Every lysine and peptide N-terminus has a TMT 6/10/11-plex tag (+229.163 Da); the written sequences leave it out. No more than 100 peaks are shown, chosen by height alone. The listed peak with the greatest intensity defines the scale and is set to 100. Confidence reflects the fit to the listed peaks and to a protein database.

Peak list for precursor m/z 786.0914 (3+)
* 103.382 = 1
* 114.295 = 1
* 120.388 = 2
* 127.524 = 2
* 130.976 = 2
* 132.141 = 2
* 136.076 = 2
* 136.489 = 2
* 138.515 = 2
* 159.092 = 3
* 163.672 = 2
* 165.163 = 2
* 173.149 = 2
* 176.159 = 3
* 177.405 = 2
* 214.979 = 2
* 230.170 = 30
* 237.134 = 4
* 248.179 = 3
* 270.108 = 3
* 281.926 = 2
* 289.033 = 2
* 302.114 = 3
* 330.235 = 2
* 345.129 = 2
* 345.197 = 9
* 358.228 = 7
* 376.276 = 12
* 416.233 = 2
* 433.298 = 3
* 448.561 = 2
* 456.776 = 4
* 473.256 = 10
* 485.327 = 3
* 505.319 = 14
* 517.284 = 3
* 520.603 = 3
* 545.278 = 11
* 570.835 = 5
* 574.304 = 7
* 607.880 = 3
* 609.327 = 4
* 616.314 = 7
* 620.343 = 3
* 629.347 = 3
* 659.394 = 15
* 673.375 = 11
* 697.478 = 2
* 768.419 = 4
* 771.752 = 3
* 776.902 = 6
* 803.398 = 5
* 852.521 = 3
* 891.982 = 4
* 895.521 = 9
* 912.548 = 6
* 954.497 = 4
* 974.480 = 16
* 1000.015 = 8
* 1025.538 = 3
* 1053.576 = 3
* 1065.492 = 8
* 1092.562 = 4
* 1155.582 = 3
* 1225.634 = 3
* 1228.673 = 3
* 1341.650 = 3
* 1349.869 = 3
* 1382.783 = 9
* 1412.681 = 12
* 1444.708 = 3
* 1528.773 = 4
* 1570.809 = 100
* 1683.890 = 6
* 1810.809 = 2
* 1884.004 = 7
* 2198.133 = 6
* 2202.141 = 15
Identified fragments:
| m/z | ion |
|---|---|
| 159.09 | W immonium |
| 230.17 | whole tag |
| 330.24 | a1 |
| 358.23 | b1 |
| 376.28 | y1 |
| 433.30 | y2 |
| 456.78 | y6++ |
| 473.26 | b2 |
| 570.84 | y8++ |
| 574.30 | b3 |
| 659.39 | y4 |
| 673.38 | b4 |
| 891.98 | y13++ |
| 895.52 | y6-NH3 |
| 912.55 | y6 |
| 974.48 | b6 |
| 1000.02 | y15++ |
| 1382.78 | y10 |
| 1444.71 | b10 |
| 1683.89 | y12 |
| 1884.00 | y14 |
Top candidate: QDTVWDIEEVPRPEGK (near certain)
Molecular formula: C99[13C]8H168N24[15N]2O33
Precursor error: +2.0 ppm
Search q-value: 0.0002
Source protein: Trinucleotide repeat containing adaptor 6B (TNRC6B, A0A8C0RP70)
Order not fixed by the main ion series: W5-D6, I7-E8, E9-V10, P11-R12, P13-E14

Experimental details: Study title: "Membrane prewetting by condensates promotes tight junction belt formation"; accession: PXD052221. The biological material was derived from Canis lupus familiaris. Proteins were subjected to digestion with trypsin. Acquired on Orbitrap Fusion Lumos.